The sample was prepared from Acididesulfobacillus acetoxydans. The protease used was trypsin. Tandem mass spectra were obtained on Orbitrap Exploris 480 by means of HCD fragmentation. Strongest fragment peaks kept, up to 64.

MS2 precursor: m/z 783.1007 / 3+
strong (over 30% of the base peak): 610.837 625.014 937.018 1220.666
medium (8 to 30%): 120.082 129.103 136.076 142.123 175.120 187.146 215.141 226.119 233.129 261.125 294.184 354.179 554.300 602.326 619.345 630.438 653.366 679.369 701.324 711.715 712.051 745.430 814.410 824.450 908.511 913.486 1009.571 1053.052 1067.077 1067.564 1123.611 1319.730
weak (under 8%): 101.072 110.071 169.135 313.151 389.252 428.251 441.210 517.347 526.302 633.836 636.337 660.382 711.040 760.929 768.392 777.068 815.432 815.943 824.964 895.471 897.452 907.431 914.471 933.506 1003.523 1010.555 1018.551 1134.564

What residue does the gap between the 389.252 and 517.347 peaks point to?
It works out to 128.095, which fits lysine (K) (residue mass 128.095).

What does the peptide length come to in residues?
Length: 20 residues.

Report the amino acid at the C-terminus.
R (arginine).

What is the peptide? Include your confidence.
1. ITPYPQQSLVPNTYDLKITR, 99%

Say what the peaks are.
101.07 imm Q; 136.08 imm Y; 175.12 y1; 187.15 a2; 215.14 b2; 226.12 int(PQ); 233.13 int(PY-CO); 261.13 int(PY); 294.18 b3-H2O; 313.15 int(PNT); 354.18 int(PQQ); 389.25 y3; 428.25 int(QSLV); 441.21 int(PQQS); 517.35 y4; 554.30 b5-H2O; 602.33 y10-NH3^2; 610.84 y10^2; 630.44 y5; 653.37 int(PQQSLV); 660.38 y11^2; 679.37 y17^3; 701.32 int(PYPQQS); 711.72 y18^3; 712.05 y18^3 iso1; 815.94 y14-NH3^2; 824.45 y14^2; 897.45 b8-H2O; 908.51 y7; 937.02 y16^2; 1009.57 y8; 1018.55 y17^2; 1067.08 y18^2; 1123.61 y9; 1220.67 y10; 1319.73 y11